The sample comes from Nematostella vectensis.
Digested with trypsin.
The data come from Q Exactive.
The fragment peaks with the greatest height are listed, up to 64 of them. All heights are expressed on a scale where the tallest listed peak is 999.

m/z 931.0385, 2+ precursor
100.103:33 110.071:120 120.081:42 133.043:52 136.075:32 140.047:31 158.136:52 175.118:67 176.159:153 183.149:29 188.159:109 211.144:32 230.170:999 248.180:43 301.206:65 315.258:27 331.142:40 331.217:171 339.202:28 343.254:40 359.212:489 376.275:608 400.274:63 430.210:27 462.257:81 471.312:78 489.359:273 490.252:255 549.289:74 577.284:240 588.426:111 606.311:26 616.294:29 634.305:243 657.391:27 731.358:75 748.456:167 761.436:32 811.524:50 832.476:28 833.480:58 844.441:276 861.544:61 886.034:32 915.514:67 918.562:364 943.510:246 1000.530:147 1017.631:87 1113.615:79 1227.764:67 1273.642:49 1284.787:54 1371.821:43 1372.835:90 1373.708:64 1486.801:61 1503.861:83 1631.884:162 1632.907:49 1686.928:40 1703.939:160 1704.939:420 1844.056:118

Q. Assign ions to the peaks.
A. imm C(cam) 133.043; internal-PL-CO 183.149; internal-PL 211.144; cleaved tag 230.170; internal-GLC[+57.0215] 331.142; a1 331.217; b1 359.212; y1 376.275; internal-VGLC[+57.0215] 430.210; a2 462.257; y2 489.359; b2 490.252; a3 549.289; b3 577.284; y3 588.426; a4 606.311; b4-H2O 616.294; b4 634.305; b5 731.358; y4 748.456; b6 844.441; y5 861.544; a7 915.514; y6 918.562; b7 943.510; b8 1000.530; y7 1017.631; b9 1113.615; y9 1227.764; b10 1273.642; y10 1284.787; y11 1371.821

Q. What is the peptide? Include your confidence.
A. [+229.1629]-EMSGPLVGLC[+57.0215]VLK[+229.1629]
Chance of being right: 99%

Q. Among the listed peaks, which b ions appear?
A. b1, b2, b3, b4, b5, b6, b7, b8, b9 and b10.

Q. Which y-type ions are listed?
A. y1, y2, y3, y4, y5, y6, y7, y9, y10 and y11.

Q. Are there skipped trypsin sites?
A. Missed cleavages: none.